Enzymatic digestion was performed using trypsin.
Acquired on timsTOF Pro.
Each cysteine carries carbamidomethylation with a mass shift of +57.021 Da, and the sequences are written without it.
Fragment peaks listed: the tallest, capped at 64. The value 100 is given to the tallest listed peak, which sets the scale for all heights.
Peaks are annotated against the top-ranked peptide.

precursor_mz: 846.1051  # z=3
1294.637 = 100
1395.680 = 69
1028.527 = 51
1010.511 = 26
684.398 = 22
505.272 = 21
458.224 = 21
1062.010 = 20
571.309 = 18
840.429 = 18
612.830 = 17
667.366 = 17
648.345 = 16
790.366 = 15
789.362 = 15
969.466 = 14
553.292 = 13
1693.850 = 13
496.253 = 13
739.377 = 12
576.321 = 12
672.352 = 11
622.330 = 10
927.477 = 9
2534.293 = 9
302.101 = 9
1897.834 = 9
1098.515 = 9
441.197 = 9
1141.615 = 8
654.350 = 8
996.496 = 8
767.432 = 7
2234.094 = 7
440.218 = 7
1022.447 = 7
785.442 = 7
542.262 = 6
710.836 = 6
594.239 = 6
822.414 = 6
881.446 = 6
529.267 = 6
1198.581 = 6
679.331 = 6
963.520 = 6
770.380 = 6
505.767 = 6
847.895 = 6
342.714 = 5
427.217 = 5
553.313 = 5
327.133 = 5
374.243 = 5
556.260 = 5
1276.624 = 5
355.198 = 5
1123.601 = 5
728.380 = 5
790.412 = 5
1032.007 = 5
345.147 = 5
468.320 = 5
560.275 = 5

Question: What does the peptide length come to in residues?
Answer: It has 22 residues.

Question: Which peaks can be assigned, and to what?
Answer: 374.243 is y3 +LNK, 576.321 is y5 +AM, 739.377 is y6 +Y, 840.429 is y7 +T, 969.466 is y8 +E, 1098.515 is y9 +E, 1294.637 is y11 +PV, 1395.680 is y12 +T, 458.224 is b4, 571.309 is b5 +L, 684.398 is b6 +I, 927.477 is b8 +DQ, 1028.527 is b9 +T, 1141.615 is b10 +I, 822.414 is y7-H2O, 1276.624 is y11-H2O, 327.133 is b3-H2O, 440.218 is b4-H2O, 441.197 is b4-NH3, 553.292 is b5-H2O, 667.366 is b6-NH3, 1010.511 is b9-H2O, 1123.601 is b10-H2O, 427.217 is internal TPVE, 556.260 is internal PVEET

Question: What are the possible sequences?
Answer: QSEILIDQTITPVEETYAMLNK (0.99)